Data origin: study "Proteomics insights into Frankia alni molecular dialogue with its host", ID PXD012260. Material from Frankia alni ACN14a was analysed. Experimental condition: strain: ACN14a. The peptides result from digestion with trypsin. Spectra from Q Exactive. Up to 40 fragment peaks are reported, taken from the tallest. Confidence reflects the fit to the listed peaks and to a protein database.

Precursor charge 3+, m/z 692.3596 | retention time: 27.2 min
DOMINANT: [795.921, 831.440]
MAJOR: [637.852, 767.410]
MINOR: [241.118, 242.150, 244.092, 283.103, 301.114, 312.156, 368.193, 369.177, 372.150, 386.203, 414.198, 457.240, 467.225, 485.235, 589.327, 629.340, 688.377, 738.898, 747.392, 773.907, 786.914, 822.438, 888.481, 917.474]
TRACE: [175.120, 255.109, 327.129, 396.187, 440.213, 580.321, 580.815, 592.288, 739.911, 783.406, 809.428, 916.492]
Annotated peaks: {"589.33": "y12++", "637.85": "y13++", "688.38": "y14++", "738.90": "y15++", "767.41": "y16++", "795.92": "y17++", "831.44": "y18++", "916.49": "y20++", "244.09": "b3", "301.11": "b4", "414.20": "b5", "485.24": "b6", "580.32": "y12-H2O++", "580.82": "y12-NH3++", "629.34": "y13-NH3++", "786.91": "y17-H2O++", "822.44": "y18-H2O++", "283.10": "b4-H2O", "396.19": "b5-H2O", "467.23": "b6-H2O", "386.20": "a5", "457.24": "a6", "242.15": "internal-AGL"}
Proposed peptides:
#1 GDAGLAGGTTPPAGPGSRPVSRP - fairly confident
Calculated mass: 2074.0556 Da | Intensity explained: 84% | Bonds covered: 9 of 22 | Protein: DUF3817 domain-containing protein (FRAAL2100, Q0RNY6) | Measured neutral mass: 2074.057 Da | Peptide ends: one end was not made by the enzyme | Residues whose order the peaks leave open: G1-A3, P12-P23